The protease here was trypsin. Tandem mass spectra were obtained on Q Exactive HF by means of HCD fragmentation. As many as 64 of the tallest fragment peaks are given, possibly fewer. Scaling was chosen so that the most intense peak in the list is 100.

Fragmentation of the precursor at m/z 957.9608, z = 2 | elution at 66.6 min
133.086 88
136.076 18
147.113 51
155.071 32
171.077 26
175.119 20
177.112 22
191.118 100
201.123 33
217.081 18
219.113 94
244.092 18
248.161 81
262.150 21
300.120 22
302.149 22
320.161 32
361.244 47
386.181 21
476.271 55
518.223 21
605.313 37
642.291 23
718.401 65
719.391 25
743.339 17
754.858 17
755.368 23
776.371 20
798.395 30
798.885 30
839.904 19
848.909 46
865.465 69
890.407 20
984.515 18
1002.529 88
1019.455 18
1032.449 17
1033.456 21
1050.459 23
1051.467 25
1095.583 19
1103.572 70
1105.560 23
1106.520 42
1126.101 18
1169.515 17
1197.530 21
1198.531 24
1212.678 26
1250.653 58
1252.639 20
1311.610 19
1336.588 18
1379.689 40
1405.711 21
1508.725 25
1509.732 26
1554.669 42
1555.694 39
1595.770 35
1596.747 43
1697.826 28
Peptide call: AFTSEEFTHFLEDLTK
Confidence: 99%
PTMs: none
Elemental formula: C88H127N19O29
Theoretical neutral mass: 1913.9047 Da
Precursor mass error: +1.2 ppm
Intensity explained: 63%
Backbone bonds with an ion: 14 of 15
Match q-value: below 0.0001
Neutral mass: 1913.907 Da
Order not shown by the fragments: A1-F2
Matched peaks:
| m/z | ion |
|---|---|
| 147.113 | y1 |
| 191.118 | a2 |
| 217.081 | internal SE |
| 219.113 | b2 |
| 248.161 | y2 |
| 302.149 | b3-H2O |
| 320.161 | b3 |
| 361.244 | y3 |
| 386.181 | internal FTH |
| 476.271 | y4 |
| 518.223 | b5-H2O |
| 605.313 | y5 |
| 718.401 | y6 |
| 754.858 | y12++ |
| 798.395 | y13++ |
| 839.904 | y14-H2O++ |
| 848.909 | y14++ |
| 865.465 | y7 |
| 984.515 | y8-H2O |
| 1002.529 | y8 |
| 1032.449 | b9-H2O |
| 1033.456 | b9-H2O iso1 |
| 1050.459 | b9 |
| 1051.467 | b9 iso1 |
| 1103.572 | y9 |
| 1197.530 | b10 |
| 1198.531 | b10 iso1 |
| 1250.653 | y10 |
| 1379.689 | y11 |
| 1508.725 | y12 |
| 1509.732 | y12 iso1 |
| 1554.669 | b13 |
| 1595.770 | y13 |